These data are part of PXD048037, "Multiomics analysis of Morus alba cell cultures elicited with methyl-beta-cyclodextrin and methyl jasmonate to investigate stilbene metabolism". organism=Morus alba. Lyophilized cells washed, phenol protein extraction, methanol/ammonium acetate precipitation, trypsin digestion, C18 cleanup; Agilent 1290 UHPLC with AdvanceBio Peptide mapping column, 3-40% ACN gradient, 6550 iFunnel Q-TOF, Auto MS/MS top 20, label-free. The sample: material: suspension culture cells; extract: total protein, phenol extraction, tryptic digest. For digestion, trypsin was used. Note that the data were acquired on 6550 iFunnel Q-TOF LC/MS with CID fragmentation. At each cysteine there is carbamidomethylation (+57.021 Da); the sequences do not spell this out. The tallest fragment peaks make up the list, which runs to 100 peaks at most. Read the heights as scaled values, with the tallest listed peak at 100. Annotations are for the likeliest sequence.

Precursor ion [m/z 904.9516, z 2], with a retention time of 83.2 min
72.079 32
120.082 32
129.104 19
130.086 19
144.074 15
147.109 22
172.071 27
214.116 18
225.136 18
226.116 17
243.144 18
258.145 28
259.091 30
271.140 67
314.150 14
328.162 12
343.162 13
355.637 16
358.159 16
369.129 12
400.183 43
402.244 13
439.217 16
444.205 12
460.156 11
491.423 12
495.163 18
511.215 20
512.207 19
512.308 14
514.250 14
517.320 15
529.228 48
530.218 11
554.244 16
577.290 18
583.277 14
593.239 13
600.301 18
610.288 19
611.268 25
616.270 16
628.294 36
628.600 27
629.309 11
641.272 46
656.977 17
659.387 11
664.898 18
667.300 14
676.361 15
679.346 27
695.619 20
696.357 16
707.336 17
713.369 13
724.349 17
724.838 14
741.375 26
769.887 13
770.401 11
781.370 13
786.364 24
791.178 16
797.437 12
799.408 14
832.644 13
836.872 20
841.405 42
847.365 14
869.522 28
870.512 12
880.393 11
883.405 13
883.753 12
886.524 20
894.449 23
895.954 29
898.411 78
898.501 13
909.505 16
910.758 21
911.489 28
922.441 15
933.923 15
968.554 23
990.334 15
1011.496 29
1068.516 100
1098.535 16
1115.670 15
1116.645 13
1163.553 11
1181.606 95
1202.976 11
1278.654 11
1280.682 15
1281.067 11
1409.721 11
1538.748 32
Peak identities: {"72.079": "immonium V", "130.086": "y_1-NH3", "144.074": "a_2", "172.071": "b_2", "243.144": "a_3", "258.145": "y_2-H2O", "259.091": "int(EE)", "271.140": "b_3", "358.159": "int(VEE)", "400.183": "b_4", "439.217": "y_3", "511.215": "b_5-H2O", "512.207": "b_5-NH3", "529.228": "b_5", "554.244": "y_4", "600.301": "a_6", "610.288": "b_6-H2O", "611.268": "b_6-NH3", "628.294": "b_6", "641.272": "y_5", "696.357": "y_13-H2O++", "724.349": "b_7-NH3", "741.375": "b_7", "769.887": "y_14++", "781.370": "b_8-NH3", "841.405": "y_7", "880.393": "y_8-H2O", "894.449": "b_9-NH3", "895.954": "precursor-H2O++", "898.411": "y_8", "911.489": "b_9", "1011.496": "y_9", "1068.516": "y_10", "1181.606": "y_11", "1280.682": "y_12", "1409.721": "y_13", "1538.748": "y_14"}
Peptide: NGVEEVLGLGSLSDYEK, almost certain, 99%
Mass error: +2.6 ppm | Explained intensity: 53% | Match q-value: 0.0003 | Observed mass: 1807.889 Da